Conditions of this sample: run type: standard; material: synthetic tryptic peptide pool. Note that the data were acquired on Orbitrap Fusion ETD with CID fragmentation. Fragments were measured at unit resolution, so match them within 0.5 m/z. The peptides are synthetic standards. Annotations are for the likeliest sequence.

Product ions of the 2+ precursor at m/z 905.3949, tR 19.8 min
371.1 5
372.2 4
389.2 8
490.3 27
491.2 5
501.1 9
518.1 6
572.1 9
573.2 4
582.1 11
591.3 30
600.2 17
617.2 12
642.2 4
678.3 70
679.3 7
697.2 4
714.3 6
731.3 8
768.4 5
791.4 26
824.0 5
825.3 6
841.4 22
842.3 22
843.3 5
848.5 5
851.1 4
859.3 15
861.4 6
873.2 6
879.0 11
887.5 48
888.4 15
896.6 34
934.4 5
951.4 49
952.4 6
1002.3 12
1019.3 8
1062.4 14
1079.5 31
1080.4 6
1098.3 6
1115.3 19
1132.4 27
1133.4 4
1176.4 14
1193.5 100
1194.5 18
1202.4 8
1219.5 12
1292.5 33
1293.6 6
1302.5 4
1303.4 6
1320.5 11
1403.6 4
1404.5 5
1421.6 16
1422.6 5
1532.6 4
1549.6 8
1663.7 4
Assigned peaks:
389.2,y3 or b4
490.3,y4
491.2,y4 iso1
501.1,b5-NH3
518.1,b5
591.3,y5
600.2,b6-NH3
617.2,b6
678.3,y6
679.3,y6 iso1
714.3,b7-NH3
731.3,b7
768.4,y13++
791.4,y7
841.4,b8-H2O
842.3,b8-NH3
843.3,b8-NH3 iso1
848.5,y14++
859.3,b8
896.6,parent-H2O++
934.4,y8-NH3
951.4,y8
952.4,y8 iso1
1002.3,b9-NH3
1019.3,b9
1062.4,y9-NH3
1079.5,y9
1080.4,y9 iso1
1115.3,b10-NH3
1132.4,b10
1133.4,b10 iso1
1176.4,y10-NH3
1193.5,y10
1194.5,y10 iso1
1202.4,b11-NH3
1219.5,b11
1292.5,y11
1293.6,y11 iso1
1302.5,b12-H2O
1303.4,b12-NH3
1320.5,b12
1404.5,b13-NH3
1421.6,y12
1422.6,y12 iso1
1532.6,b14-NH3
1549.6,b14
1663.7,b15
Match: GGC[Carbamidomethyl]NEVNQC[Carbamidomethyl]LSTTQNK
Match probability: 0.99
Also possible: n/a
Mods: carbamidomethylation on C3 and carbamidomethylation on C9
Calculated mass: 1808.7781 Da
Precursor error: -1.6 ppm
Share of listed intensity explained: 84%
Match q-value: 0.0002
Observed mass: 1808.775 Da